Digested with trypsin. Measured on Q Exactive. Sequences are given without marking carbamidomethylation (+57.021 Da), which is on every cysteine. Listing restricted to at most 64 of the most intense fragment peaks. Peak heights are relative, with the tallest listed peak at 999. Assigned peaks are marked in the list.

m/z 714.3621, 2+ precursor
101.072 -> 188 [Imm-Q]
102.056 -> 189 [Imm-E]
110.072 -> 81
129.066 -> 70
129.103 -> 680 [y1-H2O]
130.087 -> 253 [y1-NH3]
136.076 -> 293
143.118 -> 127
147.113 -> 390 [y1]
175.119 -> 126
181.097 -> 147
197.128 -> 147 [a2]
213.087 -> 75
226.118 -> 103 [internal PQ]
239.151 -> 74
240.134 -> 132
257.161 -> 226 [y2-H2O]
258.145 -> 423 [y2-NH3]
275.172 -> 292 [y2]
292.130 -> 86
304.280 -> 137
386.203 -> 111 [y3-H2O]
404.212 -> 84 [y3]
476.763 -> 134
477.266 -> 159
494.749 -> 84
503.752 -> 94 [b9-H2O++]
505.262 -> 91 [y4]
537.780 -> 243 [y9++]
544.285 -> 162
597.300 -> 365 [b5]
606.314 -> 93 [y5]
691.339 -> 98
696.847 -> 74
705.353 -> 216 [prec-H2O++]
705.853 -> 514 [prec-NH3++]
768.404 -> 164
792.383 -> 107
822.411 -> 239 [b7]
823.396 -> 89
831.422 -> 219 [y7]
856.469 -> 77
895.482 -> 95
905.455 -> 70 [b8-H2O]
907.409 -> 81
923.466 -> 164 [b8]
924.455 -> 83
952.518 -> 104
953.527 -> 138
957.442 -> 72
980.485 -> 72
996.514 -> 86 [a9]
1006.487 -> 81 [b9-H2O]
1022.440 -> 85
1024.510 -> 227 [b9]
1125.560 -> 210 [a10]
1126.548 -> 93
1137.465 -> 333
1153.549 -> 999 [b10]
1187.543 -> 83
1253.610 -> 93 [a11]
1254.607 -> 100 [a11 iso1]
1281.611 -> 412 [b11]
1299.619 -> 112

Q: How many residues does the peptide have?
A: The peptide is 12 residues long.

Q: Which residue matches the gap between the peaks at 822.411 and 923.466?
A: The gap equals 101.055 and corresponds to threonine (T), which has a residue mass of 101.048.

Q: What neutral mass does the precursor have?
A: Computed: 1426.710 Da. Method: (m/z − 1.00728) × 2.

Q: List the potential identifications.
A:
#1 [-17.0265]-QIESRPQTTEQK 0.99
Probable co-eluting peptide: YQDDDTSSAVGDR [z=2] - y1 175.119, b2 292.130, y7 691.339, y8 792.383, y9 907.409, y10 1022.440, y11 1137.465